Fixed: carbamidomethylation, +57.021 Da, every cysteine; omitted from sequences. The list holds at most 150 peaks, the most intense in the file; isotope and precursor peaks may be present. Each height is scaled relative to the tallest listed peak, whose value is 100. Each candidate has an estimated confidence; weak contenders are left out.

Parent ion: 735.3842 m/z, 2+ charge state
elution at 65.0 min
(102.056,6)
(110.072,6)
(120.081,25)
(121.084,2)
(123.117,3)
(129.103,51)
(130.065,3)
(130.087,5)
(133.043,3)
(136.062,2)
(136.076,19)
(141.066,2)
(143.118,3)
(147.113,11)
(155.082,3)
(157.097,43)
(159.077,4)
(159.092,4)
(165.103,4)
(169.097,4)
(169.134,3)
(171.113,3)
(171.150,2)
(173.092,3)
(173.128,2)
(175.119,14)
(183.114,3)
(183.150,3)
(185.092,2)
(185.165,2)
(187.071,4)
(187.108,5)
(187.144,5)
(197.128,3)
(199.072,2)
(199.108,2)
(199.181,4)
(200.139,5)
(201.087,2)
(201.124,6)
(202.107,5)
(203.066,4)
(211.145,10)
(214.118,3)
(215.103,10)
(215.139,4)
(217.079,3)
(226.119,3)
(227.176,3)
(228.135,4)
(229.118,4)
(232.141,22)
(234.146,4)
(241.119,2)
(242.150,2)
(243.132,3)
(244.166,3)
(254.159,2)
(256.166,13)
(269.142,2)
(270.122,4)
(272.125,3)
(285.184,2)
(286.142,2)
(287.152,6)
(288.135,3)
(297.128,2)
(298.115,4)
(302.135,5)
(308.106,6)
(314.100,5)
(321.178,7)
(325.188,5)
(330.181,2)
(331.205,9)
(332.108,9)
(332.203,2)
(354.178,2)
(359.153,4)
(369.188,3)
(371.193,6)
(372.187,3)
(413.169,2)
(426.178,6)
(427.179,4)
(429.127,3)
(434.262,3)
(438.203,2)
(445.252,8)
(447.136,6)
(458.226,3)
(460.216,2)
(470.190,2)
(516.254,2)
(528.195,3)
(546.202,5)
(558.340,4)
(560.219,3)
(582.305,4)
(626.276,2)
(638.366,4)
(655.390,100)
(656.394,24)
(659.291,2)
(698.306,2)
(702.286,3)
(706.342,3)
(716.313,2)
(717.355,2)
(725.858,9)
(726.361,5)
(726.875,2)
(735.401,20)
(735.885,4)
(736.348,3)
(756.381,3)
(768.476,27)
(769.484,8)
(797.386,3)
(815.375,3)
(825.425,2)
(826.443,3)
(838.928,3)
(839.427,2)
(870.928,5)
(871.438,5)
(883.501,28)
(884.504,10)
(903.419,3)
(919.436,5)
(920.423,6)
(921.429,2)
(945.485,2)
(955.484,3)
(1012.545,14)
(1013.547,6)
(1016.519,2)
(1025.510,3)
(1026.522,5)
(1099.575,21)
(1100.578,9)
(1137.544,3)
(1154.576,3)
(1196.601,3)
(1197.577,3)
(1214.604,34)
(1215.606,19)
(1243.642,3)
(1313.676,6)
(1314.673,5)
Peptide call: GVVDSEDLPLNVGR
Confidence: 99%
Modifications: none | Molecular formula: C62H104N18O23 | Calculated mass: 1468.7522 Da | Matched intensity: 58% | Cleavages seen: 11 of 13 | From protein: Heat shock protein 90 (HSP1, D7G843) | Location: 447-460 | Stretches of unproven order: G1-V2, N11-V12
Peak assignments:
  175.119 y1
  232.141 y2
  445.252 y4
  558.340 y5
  655.390 y6
  768.476 y7
  883.501 y8
  1012.545 y9
  1099.575 y10
  1214.604 y11
  1313.676 y12
  157.097 b2
  256.166 b3
  371.193 b4
  458.226 b5
  815.375 b8
  1025.510 b10
  638.366 y6-NH3
  1196.601 y11-H2O
  1197.577 y11-NH3
  129.103 a2
  726.875 precursor-NH3++
  183.150 int. LP-CO
  187.108 int. VD-CO
  200.139 int. LN-CO
  201.124 int. DL-CO
  203.066 int. DS
  211.145 int. LP
  214.118 int. NV
  215.103 int. VD
  228.135 int. LN
  229.118 int. DL
  302.135 int. VDS
  314.100 int. DSE-H2O
  325.188 int. PLN
  332.108 int. DSE
  447.136 int. DSED
  102.056 Imm-E
  656.394 y6 M+1
  769.484 y7 M+1
  884.504 y8 M+1
  1013.547 y9 M+1
  1100.578 y10 M+1
  1215.606 y11 M+1
  1314.673 y12 M+1

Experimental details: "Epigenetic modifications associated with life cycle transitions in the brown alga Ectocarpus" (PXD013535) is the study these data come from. The sample analysed here came from Ectocarpus siliculosus. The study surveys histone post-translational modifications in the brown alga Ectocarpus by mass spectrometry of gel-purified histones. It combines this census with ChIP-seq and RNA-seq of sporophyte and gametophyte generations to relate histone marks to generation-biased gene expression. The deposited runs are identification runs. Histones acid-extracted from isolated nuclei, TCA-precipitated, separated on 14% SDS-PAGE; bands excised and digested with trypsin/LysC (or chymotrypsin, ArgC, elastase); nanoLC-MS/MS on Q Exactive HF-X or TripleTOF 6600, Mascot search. Recorded for this sample: strain: Ec32; material: histones from isolated nuclei; extract: acid-extracted histones, SDS-PAGE gel band, protease digest. Protease used: trypsin. Mass spectrometer Q Exactive HF-X, fragmentation HCD.